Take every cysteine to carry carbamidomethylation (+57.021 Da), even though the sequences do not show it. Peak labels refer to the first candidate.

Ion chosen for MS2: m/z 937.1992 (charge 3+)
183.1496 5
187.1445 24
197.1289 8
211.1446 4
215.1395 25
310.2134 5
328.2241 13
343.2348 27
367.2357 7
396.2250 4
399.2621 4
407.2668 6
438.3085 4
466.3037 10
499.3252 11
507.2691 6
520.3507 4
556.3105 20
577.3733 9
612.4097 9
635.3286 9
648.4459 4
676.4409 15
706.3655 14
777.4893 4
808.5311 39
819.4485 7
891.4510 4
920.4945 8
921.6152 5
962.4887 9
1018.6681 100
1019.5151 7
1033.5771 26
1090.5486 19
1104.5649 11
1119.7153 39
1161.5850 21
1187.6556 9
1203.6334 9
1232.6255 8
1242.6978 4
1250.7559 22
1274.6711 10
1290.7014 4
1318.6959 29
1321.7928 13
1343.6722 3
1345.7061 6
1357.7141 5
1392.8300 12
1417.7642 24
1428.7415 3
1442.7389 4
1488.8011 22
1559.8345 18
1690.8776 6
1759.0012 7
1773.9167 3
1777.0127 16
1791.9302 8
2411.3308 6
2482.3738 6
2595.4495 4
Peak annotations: 343.2348 is y3 +PVK | 499.3252 is y5 +GV | 612.4097 is y6 +I | 808.5311 is y8 +PV | 921.6152 is y9 +L | 1018.6681 is y10 +P | 1119.7153 is y11 +T | 1250.7559 is y12 +M | 1321.7928 is y13 +A | 1392.8300 is y14 +A | 1777.0127 is y18 | 2411.3308 is y26 | 2482.3738 is y27 +A | 2595.4495 is y28 +I | 215.1395 is b2 +TI | 328.2241 is b3 +I | 399.2621 is b4 +A | 920.4945 is b11 | 1033.5771 is b12 +L | 1187.6556 is b14 +PG | 1318.6959 is b15 +M | 1417.7642 is b16 +V | 1488.8011 is b17 +A | 1559.8345 is b18 +A | 1690.8776 is b19 +M | 1791.9302 is b20 +T | 1759.0012 is y18-H2O | 197.1289 is b2-H2O | 310.2134 is b3-H2O | 1773.9167 is b20-H2O | 187.1445 is a2 | 1290.7014 is a15 | 183.1496 is internal-LP-CO | 211.1446 is internal-LP | 367.2357 is internal-PVIG | 407.2668 is internal-PLPV | 466.3037 is internal-PVIGV | 520.3507 is internal-PLPVI | 577.3733 is internal-PLPVIG
Best hit: TIIAGAGGAAHLPGMVAAMTPLPVIGVPVK
Assignment confidence: secure
Not ruled out: n/a
Modified residues: none; Matched intensity: 74%; Cleavages seen: 17 of 29; Source protein: Phosphoribosylaminoimidazole carboxylase (ADE2, P21264); Residues: 460-489; Taxon: Saccharomyces cerevisiae; Observed mass: 2808.576 Da; Residues whose order the peaks leave open: T1-I2, G5-H11, P13-G14, P23-V24, G26-V27, P28-K30

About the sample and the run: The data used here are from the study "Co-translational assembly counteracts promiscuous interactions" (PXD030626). Taxon: Saccharomyces cerevisiae. Conditions of this sample: material: affinity pull-down eluate. Proteins were subjected to digestion with trypsin. Acquisition instrument: Orbitrap Fusion Lumos. Note that fragments of known charge are reported as if singly charged.